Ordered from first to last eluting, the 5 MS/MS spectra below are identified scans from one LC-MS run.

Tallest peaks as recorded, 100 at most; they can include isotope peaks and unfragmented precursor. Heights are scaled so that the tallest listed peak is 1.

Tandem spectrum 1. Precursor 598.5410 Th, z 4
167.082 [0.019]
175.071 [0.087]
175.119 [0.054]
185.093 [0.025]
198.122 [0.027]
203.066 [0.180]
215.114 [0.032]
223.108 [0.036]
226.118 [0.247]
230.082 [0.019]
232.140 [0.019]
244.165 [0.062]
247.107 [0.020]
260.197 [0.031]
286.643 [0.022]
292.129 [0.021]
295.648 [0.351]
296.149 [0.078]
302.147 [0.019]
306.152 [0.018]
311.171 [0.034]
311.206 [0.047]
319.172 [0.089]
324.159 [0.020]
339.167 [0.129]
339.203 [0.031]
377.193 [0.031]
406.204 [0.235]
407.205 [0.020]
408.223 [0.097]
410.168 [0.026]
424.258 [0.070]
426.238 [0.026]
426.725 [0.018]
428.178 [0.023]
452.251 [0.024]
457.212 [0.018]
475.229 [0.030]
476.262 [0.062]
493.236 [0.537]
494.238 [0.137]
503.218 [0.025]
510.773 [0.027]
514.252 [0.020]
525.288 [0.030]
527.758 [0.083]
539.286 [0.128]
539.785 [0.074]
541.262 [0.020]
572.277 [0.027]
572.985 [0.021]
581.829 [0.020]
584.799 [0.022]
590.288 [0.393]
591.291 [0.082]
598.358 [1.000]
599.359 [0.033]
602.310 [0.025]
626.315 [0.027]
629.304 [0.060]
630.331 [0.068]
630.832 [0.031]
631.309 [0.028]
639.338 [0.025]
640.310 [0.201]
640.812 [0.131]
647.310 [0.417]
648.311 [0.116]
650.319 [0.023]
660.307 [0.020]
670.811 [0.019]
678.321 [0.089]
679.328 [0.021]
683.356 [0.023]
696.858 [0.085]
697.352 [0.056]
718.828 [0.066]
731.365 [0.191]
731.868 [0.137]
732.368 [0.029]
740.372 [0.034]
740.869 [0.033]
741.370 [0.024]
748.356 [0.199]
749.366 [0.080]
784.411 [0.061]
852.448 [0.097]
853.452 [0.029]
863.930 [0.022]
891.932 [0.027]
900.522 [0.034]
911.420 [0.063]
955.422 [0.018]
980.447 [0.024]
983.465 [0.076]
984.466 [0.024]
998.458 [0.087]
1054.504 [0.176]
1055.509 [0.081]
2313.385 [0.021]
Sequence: SDGPALHPAHAPQISYTGPSSSGR at M+1, highly likely
Formula: C102H156N32O35; Theoretical neutral mass: 2389.1411 Da; Organism: Homo sapiens; Residues whose order the peaks leave open: S1-D2, G3-A5, P8-H10, P12-Q13
Peaks accounted for: 167.082 is internal-PS-H2O; 175.071 is a2; 175.119 is y1; 185.093 is internal-PS; 198.122 is internal-PQ-CO; 203.066 is b2; 215.114 is y2-NH3; 226.118 is internal-PQ; 232.140 is y2; 286.643 is y6-H2O²⁺; 295.648 is y6²⁺; 296.149 is y6²⁺ isotope; 302.147 is y3-NH3; 319.172 is y3; 324.159 is y7²⁺; 339.203 is internal-PQI; 377.193 is internal-PAHA; 406.204 is y4; 407.205 is y4 isotope; 410.168 is b5-H2O; 426.238 is internal-PQIS; 428.178 is b5; 475.229 is y5-H2O; 493.236 is y5; 494.238 is y5 isotope; 527.758 is b11²⁺; 541.262 is b6; 572.277 is y6-H2O; 590.288 is y6; 591.291 is y6 isotope; 629.304 is y7-H2O; 631.309 is b13-H2O²⁺; 640.310 is b13²⁺; 640.812 is b13²⁺ isotope; 647.310 is y7; 648.311 is y7 isotope; 660.307 is b7-H2O; 678.321 is b7; 679.328 is b7 isotope; 696.858 is b14²⁺; 731.365 is b15-H2O²⁺; 731.868 is b15-H2O²⁺ isotope; 732.368 is b15-H2O²⁺ 2nd isotope; 740.372 is b15²⁺; 740.869 is b15²⁺ isotope; 741.370 is b15²⁺ 2nd isotope; 748.356 is y8; 749.366 is y8 isotope; 891.932 is b18-H2O²⁺; 911.420 is y9; 980.447 is y10-H2O; 983.465 is b10; 984.466 is b10 isotope; 998.458 is y10; 1054.504 is b11; 1055.509 is b11 isotope

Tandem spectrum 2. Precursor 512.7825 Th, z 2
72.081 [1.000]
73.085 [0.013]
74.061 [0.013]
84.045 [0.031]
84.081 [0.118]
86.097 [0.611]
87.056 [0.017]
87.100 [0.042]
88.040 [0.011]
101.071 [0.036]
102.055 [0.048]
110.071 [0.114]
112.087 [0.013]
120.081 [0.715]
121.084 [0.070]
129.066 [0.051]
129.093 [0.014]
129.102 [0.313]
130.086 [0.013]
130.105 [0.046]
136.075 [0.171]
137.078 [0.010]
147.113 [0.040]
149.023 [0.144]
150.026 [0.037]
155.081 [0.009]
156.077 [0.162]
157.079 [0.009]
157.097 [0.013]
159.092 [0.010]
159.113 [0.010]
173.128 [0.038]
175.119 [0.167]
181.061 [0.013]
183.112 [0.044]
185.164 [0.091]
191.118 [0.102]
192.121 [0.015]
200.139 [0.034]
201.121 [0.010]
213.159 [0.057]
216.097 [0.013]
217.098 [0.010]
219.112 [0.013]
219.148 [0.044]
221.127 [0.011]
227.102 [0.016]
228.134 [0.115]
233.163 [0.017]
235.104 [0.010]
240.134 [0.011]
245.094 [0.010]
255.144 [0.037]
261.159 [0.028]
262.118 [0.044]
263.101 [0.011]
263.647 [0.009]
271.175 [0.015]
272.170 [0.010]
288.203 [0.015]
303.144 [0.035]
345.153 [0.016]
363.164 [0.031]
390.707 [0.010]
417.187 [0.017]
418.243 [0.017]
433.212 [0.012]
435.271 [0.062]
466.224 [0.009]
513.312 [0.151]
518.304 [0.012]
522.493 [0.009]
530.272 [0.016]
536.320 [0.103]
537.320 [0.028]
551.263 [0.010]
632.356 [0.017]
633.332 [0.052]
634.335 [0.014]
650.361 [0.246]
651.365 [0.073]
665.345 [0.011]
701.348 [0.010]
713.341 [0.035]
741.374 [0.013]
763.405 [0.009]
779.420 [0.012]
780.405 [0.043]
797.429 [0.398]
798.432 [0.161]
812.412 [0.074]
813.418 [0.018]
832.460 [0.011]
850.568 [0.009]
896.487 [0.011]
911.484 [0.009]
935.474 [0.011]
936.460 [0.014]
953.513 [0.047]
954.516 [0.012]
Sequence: AGVFNTFLR, almost certain
Formula: C48H73N13O12; Theoretical neutral mass: 1023.5502 Da; Organism: Homo sapiens; Residues whose order the peaks leave open: none
Peaks accounted for: 72.081 is imm. V; 73.085 is imm. V isotope; 74.061 is imm. T; 86.097 is imm. L/I; 87.056 is imm. N; 87.100 is imm. L/I isotope; 101.071 is a2; 112.087 is imm. R-NH3; 120.081 is imm. F; 121.084 is imm. F isotope; 129.066 is b2; 129.102 is internal-GV-CO; 130.105 is internal-GV-CO isotope; 157.097 is internal-GV; 175.119 is y1; 200.139 is a3; 216.097 is internal-NT; 228.134 is b3; 233.163 is internal-FL-CO; 261.159 is internal-FL; 262.118 is internal-FN; 271.175 is y2-NH3; 288.203 is y2; 345.153 is internal-FNT-H2O; 363.164 is internal-FNT; 390.707 is y6-NH3²⁺; 418.243 is y3-NH3; 435.271 is y3; 518.304 is y4-H2O; 536.320 is y4; 537.320 is y4 isotope; 632.356 is y5-H2O; 633.332 is y5-NH3; 634.335 is y5-NH3 isotope; 650.361 is y5; 651.365 is y5 isotope; 779.420 is y6-H2O; 780.405 is y6-NH3; 797.429 is y6; 798.432 is y6 isotope; 953.513 is y8; 954.516 is y8 isotope

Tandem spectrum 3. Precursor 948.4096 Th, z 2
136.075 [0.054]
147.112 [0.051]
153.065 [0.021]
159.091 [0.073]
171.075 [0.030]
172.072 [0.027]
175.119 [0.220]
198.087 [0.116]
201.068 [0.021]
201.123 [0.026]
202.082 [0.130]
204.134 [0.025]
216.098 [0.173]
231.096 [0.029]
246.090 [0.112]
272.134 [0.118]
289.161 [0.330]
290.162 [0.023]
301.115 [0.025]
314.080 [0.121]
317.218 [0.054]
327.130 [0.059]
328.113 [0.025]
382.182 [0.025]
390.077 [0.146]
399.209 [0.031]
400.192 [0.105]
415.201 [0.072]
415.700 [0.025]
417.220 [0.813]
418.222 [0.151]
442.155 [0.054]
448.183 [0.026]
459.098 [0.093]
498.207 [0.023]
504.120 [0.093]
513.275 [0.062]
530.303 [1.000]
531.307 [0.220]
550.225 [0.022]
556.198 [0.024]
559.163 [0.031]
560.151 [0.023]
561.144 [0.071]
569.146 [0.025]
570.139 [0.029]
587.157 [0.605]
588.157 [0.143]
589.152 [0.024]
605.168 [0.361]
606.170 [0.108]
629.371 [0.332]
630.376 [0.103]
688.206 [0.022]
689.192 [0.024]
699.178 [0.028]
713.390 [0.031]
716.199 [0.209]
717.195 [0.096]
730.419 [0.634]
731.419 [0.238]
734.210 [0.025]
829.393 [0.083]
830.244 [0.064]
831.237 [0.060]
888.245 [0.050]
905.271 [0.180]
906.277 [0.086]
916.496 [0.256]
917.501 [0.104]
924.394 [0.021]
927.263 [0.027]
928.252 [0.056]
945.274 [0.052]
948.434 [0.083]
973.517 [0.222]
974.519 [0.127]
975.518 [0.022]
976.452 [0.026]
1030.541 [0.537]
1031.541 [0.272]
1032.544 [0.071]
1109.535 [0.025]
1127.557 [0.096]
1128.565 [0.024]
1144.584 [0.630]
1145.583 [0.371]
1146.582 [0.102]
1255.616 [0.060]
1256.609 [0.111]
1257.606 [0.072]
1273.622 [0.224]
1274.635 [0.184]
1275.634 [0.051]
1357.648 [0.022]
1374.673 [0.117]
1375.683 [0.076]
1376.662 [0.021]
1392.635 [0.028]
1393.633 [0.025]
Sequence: C(cam)DMNTENGGWTVIQNR at M+1, highly likely
Formula: C76H119N25O28S2; Theoretical neutral mass: 1893.8098 Da; Organism: Homo sapiens; Residues whose order the peaks leave open: C1-N4
Peaks accounted for: 159.091 is imm. W; 172.072 is internal-NG; 175.119 is y1; 198.087 is internal-NT-H2O; 201.123 is internal-TV; 216.098 is internal-NT; 231.096 is internal-TE; 246.090 is internal-MN; 272.134 is y2-NH3; 289.161 is y2; 290.162 is y2 isotope; 301.115 is internal-ENG; 399.209 is y3-H2O; 400.192 is y3-NH3; 417.220 is y3; 418.222 is y3 isotope; 504.120 is b4-NH3; 513.275 is y4-NH3; 530.303 is y4; 531.307 is y4 isotope; 605.168 is b5-NH3; 606.170 is b5-NH3 isotope; 629.371 is y5; 630.376 is y5 isotope; 713.390 is y6-NH3; 730.419 is y6; 731.419 is y6 isotope; 734.210 is b6-NH3; 905.271 is b8-NH3; 906.277 is b8-NH3 isotope; 916.496 is y7; 917.501 is y7 isotope; 973.517 is y8; 974.519 is y8 isotope; 975.518 is y8 2nd isotope; 1030.541 is y9; 1031.541 is y9 isotope; 1032.544 is y9 2nd isotope; 1127.557 is y10-NH3; 1128.565 is y10-NH3 isotope; 1144.584 is y10; 1145.583 is y10 isotope; 1146.582 is y10 2nd isotope; 1255.616 is y11-H2O; 1256.609 is y11-NH3; 1257.606 is y11-NH3 isotope; 1273.622 is y11; 1274.635 is y11 isotope; 1275.634 is y11 2nd isotope; 1357.648 is y12-NH3; 1374.673 is y12; 1375.683 is y12 isotope

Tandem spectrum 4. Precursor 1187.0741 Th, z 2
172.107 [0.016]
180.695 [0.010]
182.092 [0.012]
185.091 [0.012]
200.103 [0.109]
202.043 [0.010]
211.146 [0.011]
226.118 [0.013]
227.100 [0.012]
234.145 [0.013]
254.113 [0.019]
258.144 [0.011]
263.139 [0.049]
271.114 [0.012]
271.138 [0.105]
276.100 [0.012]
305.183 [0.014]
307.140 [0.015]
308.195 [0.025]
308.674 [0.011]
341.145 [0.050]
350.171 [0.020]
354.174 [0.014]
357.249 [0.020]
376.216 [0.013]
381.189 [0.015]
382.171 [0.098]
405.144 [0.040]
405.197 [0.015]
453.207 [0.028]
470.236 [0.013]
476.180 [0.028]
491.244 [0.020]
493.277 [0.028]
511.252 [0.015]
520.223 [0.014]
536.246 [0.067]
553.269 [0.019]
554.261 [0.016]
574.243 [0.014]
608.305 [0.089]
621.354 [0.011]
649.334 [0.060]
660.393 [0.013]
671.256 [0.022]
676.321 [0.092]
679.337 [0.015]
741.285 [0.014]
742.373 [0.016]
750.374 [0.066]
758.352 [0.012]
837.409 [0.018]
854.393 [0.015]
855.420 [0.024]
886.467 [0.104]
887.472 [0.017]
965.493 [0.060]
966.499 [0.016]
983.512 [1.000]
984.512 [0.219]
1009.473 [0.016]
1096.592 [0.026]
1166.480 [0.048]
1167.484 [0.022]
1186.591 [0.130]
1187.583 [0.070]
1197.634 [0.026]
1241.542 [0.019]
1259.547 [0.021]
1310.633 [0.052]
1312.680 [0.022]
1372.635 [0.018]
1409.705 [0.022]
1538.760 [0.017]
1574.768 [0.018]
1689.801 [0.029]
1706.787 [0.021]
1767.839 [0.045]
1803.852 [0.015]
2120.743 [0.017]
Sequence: QAAQATLDDFDTLPPLGQDAASK, almost certain
Formula: C102H161N27O38; Theoretical neutral mass: 2372.1496 Da; Organism: Homo sapiens; Residues whose order the peaks leave open: Q1-A2, Q4-A5, T6-L7, D9-F10, P15-L16, G17-Q18, S22-K23
Peaks accounted for: 172.107 is a2; 182.092 is b2-H2O; 200.103 is b2; 211.146 is internal-LP; 234.145 is y2; 254.113 is b3-NH3; 271.138 is b3; 305.183 is y3; 308.195 is internal-LPP; 376.216 is y4; 381.189 is b4-H2O; 382.171 is b4-NH3; 453.207 is b5-NH3; 470.236 is b5; 491.244 is y5; 493.277 is internal-PPLGQ; 511.252 is internal-PLGQD; 553.269 is b6-H2O; 554.261 is b6-NH3; 608.305 is internal-PPLGQD; 676.321 is y7; 886.467 is y9; 887.472 is y9 isotope; 965.493 is y10-H2O; 966.499 is y10-H2O isotope; 983.512 is y10; 984.512 is y10 isotope; 1096.592 is y11; 1197.634 is y12; 1259.547 is b12-H2O; 1312.680 is y13; 1372.635 is b13-H2O; 1574.768 is y15; 1689.801 is y16

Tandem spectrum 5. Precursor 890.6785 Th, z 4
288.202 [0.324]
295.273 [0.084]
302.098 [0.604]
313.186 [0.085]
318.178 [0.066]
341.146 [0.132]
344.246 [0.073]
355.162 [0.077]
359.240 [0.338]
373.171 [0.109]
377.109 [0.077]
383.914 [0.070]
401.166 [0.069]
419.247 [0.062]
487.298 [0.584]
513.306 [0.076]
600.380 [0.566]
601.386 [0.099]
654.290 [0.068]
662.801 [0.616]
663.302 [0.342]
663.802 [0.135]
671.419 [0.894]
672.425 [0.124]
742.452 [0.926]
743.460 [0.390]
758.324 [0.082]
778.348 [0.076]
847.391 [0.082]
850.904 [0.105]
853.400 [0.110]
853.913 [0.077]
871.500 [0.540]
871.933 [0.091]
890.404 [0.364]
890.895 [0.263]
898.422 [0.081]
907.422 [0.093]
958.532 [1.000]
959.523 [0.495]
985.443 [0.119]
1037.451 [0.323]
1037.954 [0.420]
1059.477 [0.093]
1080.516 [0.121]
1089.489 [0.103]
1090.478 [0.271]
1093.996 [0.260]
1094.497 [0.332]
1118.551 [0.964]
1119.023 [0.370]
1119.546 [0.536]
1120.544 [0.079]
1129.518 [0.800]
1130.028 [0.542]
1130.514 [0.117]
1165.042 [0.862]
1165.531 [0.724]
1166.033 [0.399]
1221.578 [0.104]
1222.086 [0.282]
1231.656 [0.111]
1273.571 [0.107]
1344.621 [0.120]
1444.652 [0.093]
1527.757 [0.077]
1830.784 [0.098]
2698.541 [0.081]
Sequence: ADDVDLEQVANETHGHVGADLAALC(cam)SEAALQAIR, almost certain
Formula: C148H239N45O55S; Theoretical neutral mass: 3558.7009 Da; Organism: Homo sapiens; Residues whose order the peaks leave open: A1-D3, D5-E7, Q8-V9, A10-D20, I33-R34
Peaks accounted for: 288.202 is y2; 302.098 is b3; 313.186 is internal-ALQ; 359.240 is y3; 373.171 is a4; 377.109 is internal-C(cam)SE; 401.166 is b4; 487.298 is y4; 600.380 is y5; 601.386 is y5 isotope; 671.419 is y6; 672.425 is y6 isotope; 742.452 is y7; 743.460 is y7 isotope; 758.324 is b7; 871.500 is y8; 958.532 is y9; 985.443 is b9; 1037.451 is b20²⁺; 1037.954 is b20²⁺ isotope; 1093.996 is b21²⁺; 1094.497 is b21²⁺ isotope; 1118.551 is y10; 1119.546 is y10 isotope; 1120.544 is y10 2nd isotope; 1129.518 is b22²⁺; 1130.028 is b22²⁺ isotope; 1165.042 is b23²⁺; 1221.578 is b24²⁺; 1222.086 is b24²⁺ isotope; 1231.656 is y11

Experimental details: This one is from Homo sapiens. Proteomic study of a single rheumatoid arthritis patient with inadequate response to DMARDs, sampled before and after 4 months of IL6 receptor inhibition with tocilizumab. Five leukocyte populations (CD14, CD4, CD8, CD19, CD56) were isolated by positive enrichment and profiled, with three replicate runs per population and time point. Experimental condition: clinical group: rheumatoid arthritis; material: CD56+ NK cells; method: LC-MS/MS Q Exactive. Note that fragmentation was by HCD.